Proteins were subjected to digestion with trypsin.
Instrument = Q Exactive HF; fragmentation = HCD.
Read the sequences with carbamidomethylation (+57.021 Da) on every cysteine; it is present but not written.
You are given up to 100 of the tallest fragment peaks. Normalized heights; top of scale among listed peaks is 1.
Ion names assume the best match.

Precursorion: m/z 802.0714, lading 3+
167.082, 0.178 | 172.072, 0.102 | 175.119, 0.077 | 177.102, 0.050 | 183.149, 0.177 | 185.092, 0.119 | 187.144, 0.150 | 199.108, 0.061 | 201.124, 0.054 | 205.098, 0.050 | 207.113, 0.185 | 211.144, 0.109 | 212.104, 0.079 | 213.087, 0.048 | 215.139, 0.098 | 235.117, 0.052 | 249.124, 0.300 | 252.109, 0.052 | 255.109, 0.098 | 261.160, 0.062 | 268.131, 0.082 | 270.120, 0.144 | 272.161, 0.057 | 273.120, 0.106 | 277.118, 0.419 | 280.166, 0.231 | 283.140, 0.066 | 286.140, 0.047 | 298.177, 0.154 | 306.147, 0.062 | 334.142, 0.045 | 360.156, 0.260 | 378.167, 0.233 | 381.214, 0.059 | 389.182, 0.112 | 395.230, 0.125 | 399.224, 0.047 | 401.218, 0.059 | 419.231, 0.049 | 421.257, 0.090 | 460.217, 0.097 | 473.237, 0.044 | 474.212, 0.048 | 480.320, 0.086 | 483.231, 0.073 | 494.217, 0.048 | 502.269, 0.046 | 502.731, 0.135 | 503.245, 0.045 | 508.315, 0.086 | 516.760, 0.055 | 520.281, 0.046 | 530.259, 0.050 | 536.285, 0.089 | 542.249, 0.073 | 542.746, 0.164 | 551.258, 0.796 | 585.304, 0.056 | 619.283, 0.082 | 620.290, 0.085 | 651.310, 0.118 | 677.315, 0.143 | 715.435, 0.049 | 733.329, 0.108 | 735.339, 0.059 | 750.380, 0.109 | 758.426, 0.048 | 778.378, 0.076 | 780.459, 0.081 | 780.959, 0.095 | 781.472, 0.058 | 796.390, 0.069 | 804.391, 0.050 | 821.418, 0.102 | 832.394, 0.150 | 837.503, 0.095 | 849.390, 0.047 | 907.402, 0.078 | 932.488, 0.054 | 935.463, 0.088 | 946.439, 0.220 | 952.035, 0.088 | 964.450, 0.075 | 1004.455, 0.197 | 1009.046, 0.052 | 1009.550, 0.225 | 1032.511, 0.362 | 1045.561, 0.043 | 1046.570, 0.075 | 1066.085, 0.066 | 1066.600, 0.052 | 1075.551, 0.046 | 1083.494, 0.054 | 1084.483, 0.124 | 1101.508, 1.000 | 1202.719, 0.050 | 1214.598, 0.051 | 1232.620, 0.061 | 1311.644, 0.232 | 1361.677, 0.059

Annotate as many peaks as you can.
167.082,int PS-H2O
177.102,int GF-CO
183.149,int LP-CO
185.092,int PS
187.144,int TL-CO
199.108,int TP
201.124,int SL
205.098,int GF
211.144,int LP
215.139,int TL
249.124,a2
252.109,y2-H2O
268.131,int TPS-H2O
270.120,y2
272.161,int TLG
277.118,b2
280.166,int PSL-H2O
286.140,int TPS
298.177,int PSL
306.147,int GFT
360.156,b3-H2O
378.167,b3
395.230,int PSLP
399.224,int TPSL
419.231,int TLGF
473.237,b4-H2O
483.231,y4
494.217,y9-NH3++
502.731,y9++
508.315,int PSLPI
530.259,b5-H2O
542.249,y10-H2O++
542.746,y10-NH3++
551.258,y10++
619.283,int PPTEGH
620.290,y5
677.315,y6
778.378,b7-H2O
796.390,b7
907.402,y8
1004.455,y9
1075.551,b10-H2O
1083.494,y10-H2O
1084.483,y10-NH3
1101.508,y10
1214.598,y11
1311.644,y12

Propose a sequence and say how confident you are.
1. FETLGFTPSLPIPPTEGHNVNH	99%

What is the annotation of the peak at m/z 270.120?
m/z 270.120 = y2; the last 2 residues (NH), charge 1+.